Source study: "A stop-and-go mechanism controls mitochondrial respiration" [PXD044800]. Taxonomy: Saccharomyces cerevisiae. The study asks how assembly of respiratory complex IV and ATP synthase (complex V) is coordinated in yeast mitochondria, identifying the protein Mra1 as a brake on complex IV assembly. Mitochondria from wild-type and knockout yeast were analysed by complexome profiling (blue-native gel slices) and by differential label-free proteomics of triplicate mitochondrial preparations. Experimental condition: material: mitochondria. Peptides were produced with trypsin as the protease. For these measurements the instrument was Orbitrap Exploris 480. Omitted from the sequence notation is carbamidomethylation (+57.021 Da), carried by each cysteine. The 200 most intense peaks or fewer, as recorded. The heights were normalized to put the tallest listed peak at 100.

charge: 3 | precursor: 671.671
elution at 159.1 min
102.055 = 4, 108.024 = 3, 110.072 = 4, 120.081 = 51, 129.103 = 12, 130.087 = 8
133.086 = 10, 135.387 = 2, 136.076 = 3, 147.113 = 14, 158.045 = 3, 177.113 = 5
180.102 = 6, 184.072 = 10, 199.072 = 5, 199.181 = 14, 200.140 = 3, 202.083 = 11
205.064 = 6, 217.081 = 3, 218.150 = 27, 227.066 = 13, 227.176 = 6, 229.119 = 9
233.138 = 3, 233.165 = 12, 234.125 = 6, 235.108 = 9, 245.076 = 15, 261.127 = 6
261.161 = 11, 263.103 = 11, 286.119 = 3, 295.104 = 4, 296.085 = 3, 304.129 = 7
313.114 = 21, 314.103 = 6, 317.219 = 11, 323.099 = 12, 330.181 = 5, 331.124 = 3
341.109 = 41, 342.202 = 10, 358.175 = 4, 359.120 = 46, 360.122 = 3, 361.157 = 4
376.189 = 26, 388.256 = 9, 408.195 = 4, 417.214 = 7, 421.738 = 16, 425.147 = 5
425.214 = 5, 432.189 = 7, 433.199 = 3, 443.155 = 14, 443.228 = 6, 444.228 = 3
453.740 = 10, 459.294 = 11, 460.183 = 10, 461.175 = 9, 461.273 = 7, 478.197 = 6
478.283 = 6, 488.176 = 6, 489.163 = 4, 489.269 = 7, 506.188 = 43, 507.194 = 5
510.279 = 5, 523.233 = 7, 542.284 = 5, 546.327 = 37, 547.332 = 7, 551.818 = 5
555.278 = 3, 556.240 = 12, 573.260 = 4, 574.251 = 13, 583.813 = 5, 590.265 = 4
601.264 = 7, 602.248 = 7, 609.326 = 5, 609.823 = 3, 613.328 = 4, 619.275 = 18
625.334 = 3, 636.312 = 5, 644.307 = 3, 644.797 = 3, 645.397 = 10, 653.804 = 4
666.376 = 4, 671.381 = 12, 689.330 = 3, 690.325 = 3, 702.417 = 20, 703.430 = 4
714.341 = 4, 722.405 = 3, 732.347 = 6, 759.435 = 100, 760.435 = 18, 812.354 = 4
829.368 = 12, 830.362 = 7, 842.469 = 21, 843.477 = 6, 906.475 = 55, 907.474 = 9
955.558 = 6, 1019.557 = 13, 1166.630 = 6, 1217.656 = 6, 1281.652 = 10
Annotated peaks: {"759.435": "y9+", "906.475": "y10+", "120.081": "F immonium", "359.120": "b3+", "506.188": "b4+", "341.109": "b3-H2O+", "546.327": "y6+", "218.150": "y2+", "376.189": "int IDF", "842.469": "y10-CH4SO+", "702.417": "y8+", "760.435": "y9+ isotope", "619.275": "b5+", "421.738": "y10-CH4SO++", "245.076": "b2+", "147.113": "y1+", "199.181": "int LI-CO", "227.066": "b2-H2O+", "1019.557": "y11+", "129.103": "y1-H2O+", "829.368": "b7-H2O+", "233.165": "int FL-CO", "202.083": "int SN", "263.103": "int DF", "459.294": "y5+", "261.161": "int FL", "317.219": "y3+", "342.202": "int LID", "1281.652": "y13+", "184.072": "int SN-H2O", "645.397": "y7+", "453.740": "y10++", "235.108": "int DF-CO", "388.256": "y4+", "229.119": "int ID", "907.474": "y10+ isotope", "130.087": "y1-NH3+", "601.264": "b5-H2O+", "489.269": "int FLID", "547.332": "y6+ isotope", "602.248": "b5-NH3+", "843.477": "y10-CH4SO+ isotope", "205.064": "int M[Oxidation]G", "227.176": "int LI", "261.127": "int LM[Oxidation]", "478.197": "a4+", "488.176": "b4-H2O+", "955.558": "y11-CH4SO+", "478.283": "y11-CH4SO++", "1217.656": "y13-CH4SO+", "1166.630": "y12+", "510.279": "y11++", "583.813": "y12++", "551.818": "y12-CH4SO++", "507.194": "b4+ isotope", "408.195": "int FLM[Oxidation]", "714.341": "b6-H2O+", "489.163": "b4-NH3+", "361.157": "int M[Oxidation]GGV", "102.055": "E immonium", "200.140": "y2-H2O+", "217.081": "a2+", "158.045": "b1+", "331.124": "a3+", "360.122": "b3+ isotope"}
Putative peptide: [Formyl]-ESNFLIDFLM[Oxidation]GGVSAAVAK
Probability correct: 85%
PTMs: formylation on the N-terminus and oxidation on M10
Molecular formula: C90H141N21O29S
Monoisotopic mass: 2011.9925 Da
Share of listed intensity explained: 75%
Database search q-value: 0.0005
Source protein: ADP,ATP carrier protein 2 (PET9, P18239)
Protein's organism: Saccharomyces cerevisiae
Order taken from the database: none